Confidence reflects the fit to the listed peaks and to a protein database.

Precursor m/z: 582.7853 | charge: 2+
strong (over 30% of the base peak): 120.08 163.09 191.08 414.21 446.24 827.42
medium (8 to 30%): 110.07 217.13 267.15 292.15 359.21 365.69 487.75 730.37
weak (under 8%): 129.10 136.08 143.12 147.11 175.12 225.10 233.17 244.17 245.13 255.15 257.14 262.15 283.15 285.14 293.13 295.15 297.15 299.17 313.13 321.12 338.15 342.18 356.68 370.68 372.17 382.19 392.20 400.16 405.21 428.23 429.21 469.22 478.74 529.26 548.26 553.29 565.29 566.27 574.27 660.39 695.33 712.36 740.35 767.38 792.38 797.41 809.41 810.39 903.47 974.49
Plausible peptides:
1. (carb)-FFPFHSPSR: 99%
Mods: carbamylation on the N-terminus
Calculated monoisotopic mass: 1163.5512 Da
Share of listed intensity explained: 90%
Source protein: Alpha-crystallin B chain (CRYAB, P02511)
Taxon: Homo sapiens
Neutral mass: 1163.556 Da
Order not fixed by the main ion series: none
Assigned peaks: 827.42 (y(7)), 120.08 (Imm-F), 163.09 (a(1)), 414.21 (y(7)^2), 191.08 (b(1)), 446.24 (y(4)), 730.37 (y(6)), 292.15 (y(5)^2), 217.13 (FP-CO internal), 110.07 (Imm-H), 359.21 (y(3)), 365.69 (y(6)^2), 487.75 (y(8)^2), 283.15 (y(5)-H2O^2), 382.19 (PFH internal), 245.13 (FP internal), 405.21 (y(7)-H2O^2), 175.12 (y(1)), 974.49 (y(8)), 469.22 (PFHS internal), 810.39 (y(7)-NH3), 225.10 (HS internal), 338.15 (b(2)), 285.14 (FH internal), 356.68 (y(6)-H2O^2), 809.41 (y(7)-H2O), 429.21 (y(4)-NH3), 565.29 (y(5)-H2O), 566.27 (y(5)-NH3), 478.74 (y(8)-H2O^2), 342.18 (y(3)-NH3), 428.23 (y(4)-H2O), 257.14 (FH-CO internal), 574.27 (p-NH3^2), 392.20 (FPF internal), 262.15 (y(2)), 529.26 (FPFH internal), 712.36 (y(6)-H2O), 372.17 (FHS internal)

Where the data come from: Taxon: Homo sapiens. Experimental condition: clinical group: histologically normal; time: adult; material: heart; extract: basic reversed-phase peptide fractionation; method: basic reversed-phase fractionation, LTQ Orbitrap Velos; fraction: 16. Fragmentation mode: HCD.